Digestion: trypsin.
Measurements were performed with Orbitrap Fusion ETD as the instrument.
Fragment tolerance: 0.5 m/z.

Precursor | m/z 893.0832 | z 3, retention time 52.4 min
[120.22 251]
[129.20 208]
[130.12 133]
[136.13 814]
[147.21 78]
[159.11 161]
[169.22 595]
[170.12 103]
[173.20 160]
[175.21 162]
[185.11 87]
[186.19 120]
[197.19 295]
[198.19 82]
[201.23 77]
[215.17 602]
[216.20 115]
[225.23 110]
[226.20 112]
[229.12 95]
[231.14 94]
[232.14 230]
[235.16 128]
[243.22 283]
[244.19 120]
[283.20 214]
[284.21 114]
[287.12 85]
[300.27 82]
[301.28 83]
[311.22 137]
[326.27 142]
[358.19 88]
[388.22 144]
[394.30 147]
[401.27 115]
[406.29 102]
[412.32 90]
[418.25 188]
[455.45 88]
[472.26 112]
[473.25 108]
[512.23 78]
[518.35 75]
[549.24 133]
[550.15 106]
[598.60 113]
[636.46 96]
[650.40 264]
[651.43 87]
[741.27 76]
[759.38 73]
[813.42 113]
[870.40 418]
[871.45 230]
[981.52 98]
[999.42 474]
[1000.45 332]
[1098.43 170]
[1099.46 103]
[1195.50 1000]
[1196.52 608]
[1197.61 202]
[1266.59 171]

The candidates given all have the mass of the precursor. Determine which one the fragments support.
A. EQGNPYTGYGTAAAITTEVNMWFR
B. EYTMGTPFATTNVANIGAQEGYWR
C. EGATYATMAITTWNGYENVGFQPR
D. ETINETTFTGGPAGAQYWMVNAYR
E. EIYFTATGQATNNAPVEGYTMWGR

Answer: E

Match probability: 99%
Peak labels:
1195.50: y10
136.13: imm. Y
1196.52: y10 isotope
215.17: a2
999.42: y8
870.40: y7
1000.45: y8 isotope
243.22: b2
650.40: y5
120.22: imm. F
232.14: y2
871.45: y7 isotope
418.25: y3
1266.59: y11
1098.43: y9
175.21: y1
159.11: imm. W
388.22: b3-H2O
549.24: y4
813.42: y6
1099.46: y9 isotope
406.29: b3
651.43: y5 isotope